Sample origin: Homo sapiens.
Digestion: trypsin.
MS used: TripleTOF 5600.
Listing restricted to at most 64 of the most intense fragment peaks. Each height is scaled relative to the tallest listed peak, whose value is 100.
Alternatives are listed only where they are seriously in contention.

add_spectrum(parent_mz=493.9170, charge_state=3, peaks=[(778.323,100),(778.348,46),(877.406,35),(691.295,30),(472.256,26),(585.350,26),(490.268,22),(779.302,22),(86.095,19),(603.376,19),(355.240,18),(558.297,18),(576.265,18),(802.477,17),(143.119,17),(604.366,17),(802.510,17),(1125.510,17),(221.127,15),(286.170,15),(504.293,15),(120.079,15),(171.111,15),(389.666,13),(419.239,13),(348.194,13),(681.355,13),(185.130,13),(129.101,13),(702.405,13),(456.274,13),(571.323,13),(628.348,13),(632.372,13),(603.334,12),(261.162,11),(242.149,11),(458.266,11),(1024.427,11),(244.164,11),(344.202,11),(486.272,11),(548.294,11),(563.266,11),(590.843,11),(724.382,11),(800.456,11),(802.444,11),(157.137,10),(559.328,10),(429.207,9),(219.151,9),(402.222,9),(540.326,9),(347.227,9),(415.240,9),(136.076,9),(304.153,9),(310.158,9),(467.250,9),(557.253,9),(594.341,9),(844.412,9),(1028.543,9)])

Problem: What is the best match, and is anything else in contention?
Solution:
  GLAITFVSDENDAK (confidence 99%)

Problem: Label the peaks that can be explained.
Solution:
mz,ion
576.265,y5
691.295,y6
778.323,y7
389.666,y7^2+
877.406,y8
1125.510,y10
563.266,y10^2+
171.111,b2
242.149,b3
355.240,b4
456.274,b5
702.405,b7
429.207,y4-H2O
585.350,b6-H2O
143.119,a2
348.194,int TFV
86.095,imm(L/I)
120.079,imm(F)

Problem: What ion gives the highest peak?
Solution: m/z 778.323 corresponds to y7, i.e. the last 7 residues (SDENDAK), charge 1+.

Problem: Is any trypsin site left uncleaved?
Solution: No.

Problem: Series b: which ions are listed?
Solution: b2, b3, b4, b5 and b7.

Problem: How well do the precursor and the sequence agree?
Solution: Taking 493.9157 as the calculated m/z, the error equals +2.6 ppm.